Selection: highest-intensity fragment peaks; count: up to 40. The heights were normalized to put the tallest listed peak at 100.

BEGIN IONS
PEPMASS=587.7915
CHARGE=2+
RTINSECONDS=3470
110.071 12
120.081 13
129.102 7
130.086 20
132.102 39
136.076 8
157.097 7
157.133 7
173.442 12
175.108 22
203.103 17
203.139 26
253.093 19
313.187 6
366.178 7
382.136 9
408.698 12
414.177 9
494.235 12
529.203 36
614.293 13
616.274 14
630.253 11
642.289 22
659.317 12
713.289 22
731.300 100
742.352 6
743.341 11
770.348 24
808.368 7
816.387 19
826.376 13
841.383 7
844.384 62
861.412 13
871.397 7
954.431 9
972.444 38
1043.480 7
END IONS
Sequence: TTFEHDIQAL (99%)
Molecular formula: C52H79N13O18
Calculated mass: 1173.5666 Da
Mass error: +1.6 ppm
Source protein: Spectrin beta chain, non-erythrocytic 1 (SPTBN1, Q01082)
Position in protein: 1847-1856
Observed mass: 1173.568 Da
Marked peaks:
m/z 110.07: immonium H
m/z 120.08: immonium F
m/z 132.10: y1
m/z 175.11: a2
m/z 203.10: b2
m/z 203.14: y2
m/z 253.09: HD internal
m/z 313.19: y3-H2O
m/z 366.18: HDI internal
m/z 382.14: EHD internal
m/z 414.18: FEH internal
m/z 494.24: HDIQ internal
m/z 529.20: FEHD internal
m/z 616.27: b5
m/z 713.29: b6-H2O
m/z 731.30: b6
m/z 816.39: a7
m/z 826.38: b7-H2O
m/z 844.38: b7
m/z 954.43: b8-H2O
m/z 972.44: b8
m/z 1043.48: b9

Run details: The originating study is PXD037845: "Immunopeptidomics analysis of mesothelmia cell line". The sample was sourced from Homo sapiens. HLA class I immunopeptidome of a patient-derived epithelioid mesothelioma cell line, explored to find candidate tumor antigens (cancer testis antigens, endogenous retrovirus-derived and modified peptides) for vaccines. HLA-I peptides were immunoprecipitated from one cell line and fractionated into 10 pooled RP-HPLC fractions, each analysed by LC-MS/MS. The peptides went into the measurement without being digested by a protease. Spectra from Orbitrap Fusion.